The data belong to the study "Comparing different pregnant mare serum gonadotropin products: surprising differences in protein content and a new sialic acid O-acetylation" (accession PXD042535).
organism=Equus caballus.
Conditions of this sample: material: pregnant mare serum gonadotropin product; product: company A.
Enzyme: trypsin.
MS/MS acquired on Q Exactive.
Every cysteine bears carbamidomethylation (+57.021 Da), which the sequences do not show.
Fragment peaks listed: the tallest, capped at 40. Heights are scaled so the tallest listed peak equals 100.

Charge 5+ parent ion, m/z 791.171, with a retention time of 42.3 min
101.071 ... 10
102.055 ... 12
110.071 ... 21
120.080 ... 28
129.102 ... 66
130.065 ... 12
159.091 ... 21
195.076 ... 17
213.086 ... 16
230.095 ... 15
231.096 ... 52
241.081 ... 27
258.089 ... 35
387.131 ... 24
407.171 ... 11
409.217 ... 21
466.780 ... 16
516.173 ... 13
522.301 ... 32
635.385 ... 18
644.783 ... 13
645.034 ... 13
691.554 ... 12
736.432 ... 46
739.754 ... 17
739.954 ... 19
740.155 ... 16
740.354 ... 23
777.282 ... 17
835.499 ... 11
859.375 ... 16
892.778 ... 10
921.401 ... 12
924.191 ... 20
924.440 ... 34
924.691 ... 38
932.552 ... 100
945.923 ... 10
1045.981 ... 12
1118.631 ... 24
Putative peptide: EEPCEEGGFLQSLHTHQDTQGTSHQWPVTILSFR
Confidence: 90%
PTMs: only the fixed ones | Calculated mass: 3950.8282 Da | Explained intensity: 58% | Backbone bonds with an ion: 9 of 33 | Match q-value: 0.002 | Species: Equus caballus
Fragment ions: y3 409.217; y4 522.301; y5 635.385; y6 736.432; y7 835.499; y8 932.552; y8++ 466.780; y9 1118.631; y23+++ 892.778; b4 516.173; b2-H2O 241.081; a1 102.055; a2 231.096; PC-CO internal 230.095; PC internal 258.089; EPC internal 387.131; imm. Q 101.071; imm. H 110.071; imm. F 120.080; imm. W 159.091